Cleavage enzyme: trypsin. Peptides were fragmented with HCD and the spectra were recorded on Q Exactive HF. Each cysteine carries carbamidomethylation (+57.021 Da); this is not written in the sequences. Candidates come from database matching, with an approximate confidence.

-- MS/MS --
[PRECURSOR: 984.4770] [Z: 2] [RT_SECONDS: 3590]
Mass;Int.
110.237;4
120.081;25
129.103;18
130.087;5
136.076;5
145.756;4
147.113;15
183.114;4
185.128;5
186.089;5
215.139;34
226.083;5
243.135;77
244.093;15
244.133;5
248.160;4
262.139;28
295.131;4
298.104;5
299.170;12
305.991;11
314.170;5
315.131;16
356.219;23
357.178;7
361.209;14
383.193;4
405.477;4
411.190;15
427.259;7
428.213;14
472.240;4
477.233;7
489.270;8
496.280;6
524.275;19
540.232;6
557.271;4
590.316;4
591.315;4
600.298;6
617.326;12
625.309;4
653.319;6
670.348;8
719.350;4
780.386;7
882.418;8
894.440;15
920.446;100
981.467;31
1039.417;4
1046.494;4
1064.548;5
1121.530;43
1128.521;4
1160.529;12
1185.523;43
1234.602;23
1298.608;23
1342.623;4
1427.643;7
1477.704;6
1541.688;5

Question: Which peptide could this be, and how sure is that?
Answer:
1) LEIANELGM[Oxidation]SNYQQVDK 99%

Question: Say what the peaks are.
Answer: y1+ = 147.113, y2+ = 262.139, y3+ = 361.209, y4+ = 489.270, y5+ = 617.326, y6+ = 780.386, y7+ = 894.440, y8+ = 981.467, y9+ = 1128.521, y10+ = 1185.523, y11+ = 1298.608, y12+ = 1427.643, y13+ = 1541.688, b2+ = 243.135, b3+ = 356.219, b4+ = 427.259, b6+ = 670.348, y1-H2O+ = 129.103, y1-NH3+ = 130.087, y2-H2O+ = 244.133, y4-NH3+ = 472.240, y5-NH3+ = 600.298, y10-CH4SO+ = 1121.530, y11-CH4SO+ = 1234.602, y13-CH4SO+ = 1477.704, b5-NH3+ = 524.275, b6-NH3+ = 653.319, a2+ = 215.139, internal IA = 185.128, internal AN = 186.089, internal NE-H2O = 226.083, internal NE = 244.093, internal IAN = 299.170, internal EIA = 314.170, internal ANE = 315.131, internal NEL = 357.178, internal EIAN = 428.213, Y immonium = 136.076

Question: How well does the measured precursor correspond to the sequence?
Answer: Against the calculated m/z of 984.4726, the error is +4.5 ppm.

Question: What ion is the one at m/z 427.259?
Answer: m/z 427.259 is b4+: the first 4 residues (LEIA), charge 1+.

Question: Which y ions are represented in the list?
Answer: y1, y2, y3, y4, y5, y6, y7, y8, y9, y10, y11, y12 and y13.